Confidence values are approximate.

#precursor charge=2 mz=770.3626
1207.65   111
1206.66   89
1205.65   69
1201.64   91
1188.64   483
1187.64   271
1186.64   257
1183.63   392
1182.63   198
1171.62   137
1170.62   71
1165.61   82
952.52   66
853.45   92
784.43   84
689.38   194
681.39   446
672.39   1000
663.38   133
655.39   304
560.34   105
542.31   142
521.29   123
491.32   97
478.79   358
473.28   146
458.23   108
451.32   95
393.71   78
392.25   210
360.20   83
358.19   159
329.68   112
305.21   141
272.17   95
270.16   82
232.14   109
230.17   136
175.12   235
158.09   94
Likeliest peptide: [+304.2071]-SVS[+79.9663]ELS[+79.9663]LQGR
Confidence: very high
Explained intensity: 27%; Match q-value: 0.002; Protein match: Ras-interacting protein 1 (Rasip1, Q3U0S6); Residues: 320-329; Organism: Mus musculus; Observed mass: 1538.711 Da; Residues whose order the peaks leave open: S3-S6
Fragment ions: 158.09 = y1-NH3; 175.12 = y1; 232.14 = y2; 305.21 = cleaved tag; 360.20 = y3; 392.25 = b1; 473.28 = y4; 491.32 = b2; 542.31 = y5-H3PO4; 560.34 = b3-H3PO4; 655.39 = y6-H3PO4; 689.38 = b4-H3PO4; 784.43 = y7-H3PO4

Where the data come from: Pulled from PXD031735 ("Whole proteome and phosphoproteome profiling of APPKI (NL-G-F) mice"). Organism of origin: Mus musculus. Digestion: trypsin. Tandem mass spectra were obtained on Q Exactive HF by means of HCD fragmentation.